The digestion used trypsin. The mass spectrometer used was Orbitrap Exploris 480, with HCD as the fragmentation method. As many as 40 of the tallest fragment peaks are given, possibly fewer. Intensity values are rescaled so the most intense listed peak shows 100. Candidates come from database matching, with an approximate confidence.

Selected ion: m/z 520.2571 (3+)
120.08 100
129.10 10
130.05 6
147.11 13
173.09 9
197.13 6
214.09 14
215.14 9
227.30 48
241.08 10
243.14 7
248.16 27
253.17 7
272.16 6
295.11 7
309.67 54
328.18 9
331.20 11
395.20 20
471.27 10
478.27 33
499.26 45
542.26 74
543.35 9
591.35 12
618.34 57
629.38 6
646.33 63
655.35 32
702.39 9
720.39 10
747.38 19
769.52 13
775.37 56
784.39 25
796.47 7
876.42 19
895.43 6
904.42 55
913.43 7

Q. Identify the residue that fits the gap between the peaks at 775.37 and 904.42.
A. gap=129.05; residue=glutamate (E); residue mass=129.04

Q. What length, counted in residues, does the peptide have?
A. 13 residues.

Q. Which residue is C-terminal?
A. It is lysine (K).

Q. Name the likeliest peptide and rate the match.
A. LRDGGFEEIFM[Oxidation]TK [confident]

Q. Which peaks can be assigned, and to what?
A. 147.11 [y1], 248.16 [y2], 395.20 [y3], 542.26 [y4], 655.35 [y5], 328.18 [y5++], 784.39 [y6], 913.43 [y7], 499.26 [b5], 646.33 [b6], 775.37 [b7], 904.42 [b8], 129.10 [y1-H2O], 331.20 [y3-CH4SO], 478.27 [y4-CH4SO], 591.35 [y5-CH4SO], 720.39 [y6-CH4SO], 895.43 [y7-H2O], 253.17 [b2-NH3], 471.27 [a5], 618.34 [a6], 747.38 [a7], 876.42 [a8], 215.14 [EI-CO internal], 243.14 [EI internal], 295.11 [FM[Oxidation] internal], 120.08 [imm. F]